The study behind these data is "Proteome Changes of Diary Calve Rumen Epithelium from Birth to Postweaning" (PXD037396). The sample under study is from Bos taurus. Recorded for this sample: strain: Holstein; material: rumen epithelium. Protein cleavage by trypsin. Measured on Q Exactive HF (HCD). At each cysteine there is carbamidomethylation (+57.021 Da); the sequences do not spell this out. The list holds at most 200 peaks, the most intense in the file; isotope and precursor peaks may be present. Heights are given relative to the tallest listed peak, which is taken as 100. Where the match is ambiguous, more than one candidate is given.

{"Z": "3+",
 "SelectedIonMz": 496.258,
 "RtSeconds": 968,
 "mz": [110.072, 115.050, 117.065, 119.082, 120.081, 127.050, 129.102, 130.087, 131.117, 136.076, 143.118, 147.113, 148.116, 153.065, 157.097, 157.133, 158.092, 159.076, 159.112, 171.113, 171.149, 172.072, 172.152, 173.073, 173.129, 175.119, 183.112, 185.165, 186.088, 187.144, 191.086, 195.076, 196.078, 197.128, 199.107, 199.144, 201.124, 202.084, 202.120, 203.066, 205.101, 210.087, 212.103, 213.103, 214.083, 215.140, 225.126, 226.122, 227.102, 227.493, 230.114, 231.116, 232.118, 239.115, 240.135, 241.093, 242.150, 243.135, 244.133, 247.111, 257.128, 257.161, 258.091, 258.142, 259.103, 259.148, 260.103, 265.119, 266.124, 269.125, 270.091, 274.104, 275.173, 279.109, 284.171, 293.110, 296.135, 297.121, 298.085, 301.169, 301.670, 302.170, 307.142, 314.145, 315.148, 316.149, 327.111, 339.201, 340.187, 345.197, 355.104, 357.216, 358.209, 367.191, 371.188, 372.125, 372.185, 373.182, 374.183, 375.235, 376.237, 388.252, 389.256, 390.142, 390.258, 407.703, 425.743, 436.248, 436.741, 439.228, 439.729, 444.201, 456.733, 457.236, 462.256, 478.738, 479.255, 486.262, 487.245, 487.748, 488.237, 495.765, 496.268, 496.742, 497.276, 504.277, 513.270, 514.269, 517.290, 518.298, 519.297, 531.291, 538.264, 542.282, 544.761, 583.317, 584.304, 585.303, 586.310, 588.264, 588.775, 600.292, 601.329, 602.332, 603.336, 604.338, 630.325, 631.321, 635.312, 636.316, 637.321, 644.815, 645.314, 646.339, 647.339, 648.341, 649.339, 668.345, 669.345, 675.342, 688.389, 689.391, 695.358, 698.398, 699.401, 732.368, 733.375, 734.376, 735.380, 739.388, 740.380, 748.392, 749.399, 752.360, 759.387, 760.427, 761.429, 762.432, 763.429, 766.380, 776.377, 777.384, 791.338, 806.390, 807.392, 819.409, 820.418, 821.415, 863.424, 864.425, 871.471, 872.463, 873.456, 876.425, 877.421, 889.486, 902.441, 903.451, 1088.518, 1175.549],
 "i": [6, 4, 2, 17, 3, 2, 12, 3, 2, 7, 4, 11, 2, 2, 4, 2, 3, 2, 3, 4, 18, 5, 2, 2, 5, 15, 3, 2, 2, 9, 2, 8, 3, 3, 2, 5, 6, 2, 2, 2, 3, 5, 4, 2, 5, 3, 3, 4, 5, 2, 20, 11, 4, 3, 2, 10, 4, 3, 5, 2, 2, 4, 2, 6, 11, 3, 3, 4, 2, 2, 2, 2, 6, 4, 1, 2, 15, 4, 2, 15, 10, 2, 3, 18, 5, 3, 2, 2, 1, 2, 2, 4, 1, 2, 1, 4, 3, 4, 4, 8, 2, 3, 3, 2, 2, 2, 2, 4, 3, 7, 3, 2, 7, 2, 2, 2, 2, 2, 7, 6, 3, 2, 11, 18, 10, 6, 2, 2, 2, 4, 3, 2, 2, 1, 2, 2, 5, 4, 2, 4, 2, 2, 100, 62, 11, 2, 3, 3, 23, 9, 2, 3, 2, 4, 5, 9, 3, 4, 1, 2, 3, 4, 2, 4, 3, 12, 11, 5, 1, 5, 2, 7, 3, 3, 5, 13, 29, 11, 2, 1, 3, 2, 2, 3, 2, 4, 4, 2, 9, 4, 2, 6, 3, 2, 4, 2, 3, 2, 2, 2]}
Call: VVLSDAYAHQQQK, probability 0.90
Elemental formula: C65H103N19O21
Monoisotopic mass: 1485.7576 Da
Matched intensity: 14%
Backbone bonds with an ion: 11 of 12
Source protein: Tumor necrosis factor receptor type 1-associated DEATH domain protein (TRADD, Q2KI74)
Assigned peaks:
a2 171.149
y1-H2O 129.102
y1 147.113
imm. Y 136.076
y8++ 487.245
b7 748.392
y2-NH3 258.142
imm. H 110.072
y2 275.173
y8++ M+1 487.748
b2 199.144
y6 739.388
y5 668.345
b8 819.409
y10++ 588.264
y2-H2O 257.161
y1-NH3 130.087
b7 M+1 749.399
y11++ 644.815
y7 902.441
y11++ M+1 645.314
y4 531.291
y9 1088.518
y9++ 544.761
y10 1175.549
y7 M+1 903.451
a2 M+1 172.152
b9++ 478.738
y3++ 202.120
y1 M+1 148.116
y5 M+1 669.345